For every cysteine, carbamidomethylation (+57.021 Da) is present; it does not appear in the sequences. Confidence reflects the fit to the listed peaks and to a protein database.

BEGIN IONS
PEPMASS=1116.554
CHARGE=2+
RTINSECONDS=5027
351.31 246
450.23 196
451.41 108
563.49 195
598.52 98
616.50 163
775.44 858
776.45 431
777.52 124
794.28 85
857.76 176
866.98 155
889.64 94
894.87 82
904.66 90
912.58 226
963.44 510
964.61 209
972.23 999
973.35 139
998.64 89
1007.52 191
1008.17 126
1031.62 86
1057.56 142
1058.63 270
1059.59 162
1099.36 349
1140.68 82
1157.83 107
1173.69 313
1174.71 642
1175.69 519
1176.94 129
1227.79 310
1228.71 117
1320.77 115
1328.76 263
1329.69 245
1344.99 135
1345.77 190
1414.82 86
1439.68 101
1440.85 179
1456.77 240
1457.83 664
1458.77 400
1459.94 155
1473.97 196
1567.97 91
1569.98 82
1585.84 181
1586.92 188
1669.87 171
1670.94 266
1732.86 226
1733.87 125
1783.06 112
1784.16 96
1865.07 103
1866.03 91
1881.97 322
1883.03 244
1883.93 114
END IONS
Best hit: AFAPIFEQTSNNHPDIVFGK, high, 99%
PTMs: none; Theoretical neutral mass: 2231.1011 Da; Protein match: Thioredoxin (trx, Q1CXA8); Residues: 35-54; Protein's organism: Myxococcus xanthus
Interpreted peaks: y3 at 351.31; y4 at 450.23; y5 at 563.49; y7 at 775.44; y8 at 912.58; y10 at 1140.68; y11 at 1227.79; y12 at 1328.76; y13 at 1456.77; y14 at 1585.84; y15 at 1732.86; y15++ at 866.98; y17++ at 972.23; y18++ at 1007.52; b8 at 904.66; b12 at 1320.77; b13 at 1457.83; b15 at 1669.87; b16 at 1783.06; b17 at 1881.97; b13-H2O or y13-NH3 at 1439.68; y11 iso1 at 1228.71; y12 iso1 at 1329.69; b13 iso1 at 1458.77; y14 iso1 at 1586.92; y15 iso1 at 1733.87; b16 iso1 at 1784.16; b17 iso1 at 1883.03

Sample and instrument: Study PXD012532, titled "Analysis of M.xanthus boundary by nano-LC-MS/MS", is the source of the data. Taxon: Myxococcus xanthus DK 1622. Proteomics of Myxococcus xanthus colony boundaries formed between wild-type DK1622 and the incompatible immunity mutant ΔMXAN_0049 on agar plates. Cells from the boundary zone are compared with cells from non-boundary interaction zones (DK1622 against DK1622 and ΔMXAN_0049 against ΔMXAN_0049), with three biological replicates each. Conditions of this sample: strain: DK1622; material: colony cells from interaction zone; medium: CTT agar (1.5%); pairing: wild type with wild type (non-boundary); genotype: wild type. The enzyme used for digestion was trypsin. The fragmentation method was CID, and the measurements were made on LTQ Orbitrap Velos. Low-resolution MS/MS; allow 0.5 m/z on fragment masses.